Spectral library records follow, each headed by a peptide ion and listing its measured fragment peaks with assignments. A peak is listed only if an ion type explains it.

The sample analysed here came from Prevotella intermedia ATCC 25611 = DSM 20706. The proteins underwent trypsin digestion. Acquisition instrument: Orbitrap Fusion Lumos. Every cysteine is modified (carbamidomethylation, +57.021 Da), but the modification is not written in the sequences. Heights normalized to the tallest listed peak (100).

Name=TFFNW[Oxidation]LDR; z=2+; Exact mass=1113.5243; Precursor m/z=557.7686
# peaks
86.096;18 "imm L/I"
120.081;44 "imm F"
175.120;19 "y1"
221.130;100 "a2"
249.125;22 "b2"
403.234;9 "y3"
587.299;10 "y4-H2O"
605.308;25 "y4"
719.351;26 "y5"
866.422;90 "y6"
$$$$
Confidence in the match: probable, 90%

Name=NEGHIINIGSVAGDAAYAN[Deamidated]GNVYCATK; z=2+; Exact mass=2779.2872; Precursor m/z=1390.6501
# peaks
110.071;11 "imm H"
136.076;3 "imm Y"
167.092;6 "int GH-CO"
195.087;9 "int GH"
248.160;8 "y2"
251.151;5 "int HI"
308.172;5 "int GHI"
319.197;9 "y3"
324.102;6 "int YC"
333.122;8 "int CAT"
386.167;5 "int N[Deamidated]GNV"
410.178;29 "a4"
421.146;9 "b4-NH3"
438.173;100 "b4"
479.228;35 "y4"
523.262;31 "a5"
534.230;8 "b5-NH3"
551.257;92 "b5"
636.348;10 "a6"
642.292;37 "y5"
647.312;9 "b6-NH3"
664.342;48 "b6"
741.362;10 "y6"
761.359;12 "b7-NH3"
778.385;44 "b7"
855.404;10 "y7"
863.472;7 "a8"
874.443;11 "b8-NH3"
891.469;43 "b8"
912.424;87 "y8"
948.482;6 "b9"
1017.508;8 "b10-H2O"
1027.451;68 "y9"
1098.488;30 "y10"
1116.574;10 "b11-H2O"
1134.591;9 "b11"
1205.624;12 "b12"
1261.555;20 "y11"
1332.585;7 "y12"
1360.640;6 "b14-NH3"
1377.667;9 "b14"
1403.624;21 "y13"
1448.708;6 "b15"
1519.749;7 "b16"
1520.752;9 "b16+i"
1575.672;13 "y15"
1646.710;17 "y16"
1682.809;7 "b17"
1736.826;6 "b18-NH3"
1832.825;7 "y18"
1868.864;7 "b19"
1871.828;5 "y19-H2O"
1889.839;13 "y19"
$$$$
Confidence in the match: confident, 99%